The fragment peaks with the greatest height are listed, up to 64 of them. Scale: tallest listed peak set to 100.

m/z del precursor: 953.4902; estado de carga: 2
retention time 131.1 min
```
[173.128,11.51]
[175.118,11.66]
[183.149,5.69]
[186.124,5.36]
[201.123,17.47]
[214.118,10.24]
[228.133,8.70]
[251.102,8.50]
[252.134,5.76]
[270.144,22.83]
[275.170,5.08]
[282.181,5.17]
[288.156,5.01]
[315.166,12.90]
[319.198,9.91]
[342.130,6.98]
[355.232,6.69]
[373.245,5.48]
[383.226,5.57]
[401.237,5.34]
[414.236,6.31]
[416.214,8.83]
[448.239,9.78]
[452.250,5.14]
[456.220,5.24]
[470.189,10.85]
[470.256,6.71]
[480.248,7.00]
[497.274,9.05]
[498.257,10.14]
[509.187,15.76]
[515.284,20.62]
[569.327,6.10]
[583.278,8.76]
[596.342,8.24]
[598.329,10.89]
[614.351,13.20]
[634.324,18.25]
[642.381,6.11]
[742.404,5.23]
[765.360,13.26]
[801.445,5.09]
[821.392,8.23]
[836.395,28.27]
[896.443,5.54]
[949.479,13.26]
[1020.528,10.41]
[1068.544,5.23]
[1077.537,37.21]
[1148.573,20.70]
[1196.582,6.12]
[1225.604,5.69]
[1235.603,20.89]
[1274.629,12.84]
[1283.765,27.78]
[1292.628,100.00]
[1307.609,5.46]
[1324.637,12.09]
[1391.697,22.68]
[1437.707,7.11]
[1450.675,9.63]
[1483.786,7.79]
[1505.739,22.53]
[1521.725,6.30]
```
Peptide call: VTSLNVGSAGAIAMWETAK [confident]
Modified residues: none; Elemental formula: C83H136N22O27S; Monoisotopic mass: 1904.9666 Da; Error: -0.4 ppm; Intensity explained: 67%; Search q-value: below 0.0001; Neutral mass: 1904.966 Da
Fragment matches:
ion	m/z
a2	173.13
NV-CO internal	186.12
b2	201.12
NV internal	214.12
LN internal	228.13
b3-H2O	270.14
b3	288.16
SLN internal	315.17
y3	319.20
a4	373.25
b4-H2O	383.23
b4	401.24
SLNV internal	414.24
TSLN internal	416.21
y4	448.24
b5-H2O	497.27
b5-NH3	498.26
b5	515.28
b6-H2O	596.34
b6	614.35
y5	634.32
y6	765.36
y7	836.40
y8	949.48
y9	1020.53
y10	1077.54
y11	1148.57
y12	1235.60
y13-H2O	1274.63
y13	1292.63
y14	1391.70
y15	1505.74

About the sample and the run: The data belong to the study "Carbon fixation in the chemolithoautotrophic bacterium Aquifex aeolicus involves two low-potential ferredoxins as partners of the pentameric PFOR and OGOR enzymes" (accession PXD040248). Organism: Aquifex aeolicus. Digest: trypsin. Instrument: Q Exactive; fragmentation: HCD.